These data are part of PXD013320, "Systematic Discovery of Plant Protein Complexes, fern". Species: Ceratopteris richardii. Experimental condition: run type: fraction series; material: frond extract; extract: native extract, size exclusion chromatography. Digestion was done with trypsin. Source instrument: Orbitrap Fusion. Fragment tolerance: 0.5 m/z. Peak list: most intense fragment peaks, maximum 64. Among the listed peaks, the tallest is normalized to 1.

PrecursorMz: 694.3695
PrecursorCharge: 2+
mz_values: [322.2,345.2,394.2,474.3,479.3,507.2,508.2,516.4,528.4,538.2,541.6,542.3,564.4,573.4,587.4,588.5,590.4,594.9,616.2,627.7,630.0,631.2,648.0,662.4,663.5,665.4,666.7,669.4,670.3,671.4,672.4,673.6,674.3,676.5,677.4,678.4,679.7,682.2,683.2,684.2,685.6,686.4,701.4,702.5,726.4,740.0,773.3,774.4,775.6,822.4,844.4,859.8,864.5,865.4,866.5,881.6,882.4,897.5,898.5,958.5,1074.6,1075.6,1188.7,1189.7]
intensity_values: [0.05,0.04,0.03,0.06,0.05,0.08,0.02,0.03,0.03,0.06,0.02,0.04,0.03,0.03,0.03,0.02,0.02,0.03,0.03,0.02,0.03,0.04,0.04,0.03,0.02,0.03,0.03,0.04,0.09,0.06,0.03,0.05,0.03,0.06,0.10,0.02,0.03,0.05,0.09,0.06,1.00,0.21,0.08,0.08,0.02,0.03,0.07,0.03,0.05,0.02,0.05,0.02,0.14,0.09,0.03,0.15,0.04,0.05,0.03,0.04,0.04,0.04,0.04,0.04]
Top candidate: QAGGPLYNIELGR
Conf.: 99%
Other possibilities: none
Modifications: none
Formula: C61H98N18O19
Monoisotopic mass: 1386.7256 Da
Error: -0.8 ppm
Intensity explained: 48%
From protein: Peroxidase (KP509_32G049200, A0A8T2QVE6)
Residues: 163-175
Identified fragments:
345.2 → y(3)
394.2 → b(5)-NH3
474.3 → y(4)
507.2 → b(6)-NH3
508.2 → b(6)-NH3 isotope
587.4 → y(5)
669.4 → b(7)-H2O
670.3 → b(7)-NH3
683.2 → y(6)-H2O
685.6 → parent-H2O^2+
701.4 → y(6)
864.5 → y(7)
865.4 → y(7) isotope
897.5 → b(9)-NH3
898.5 → b(9)-NH3 isotope
1074.6 → y(9)
1188.7 → y(11)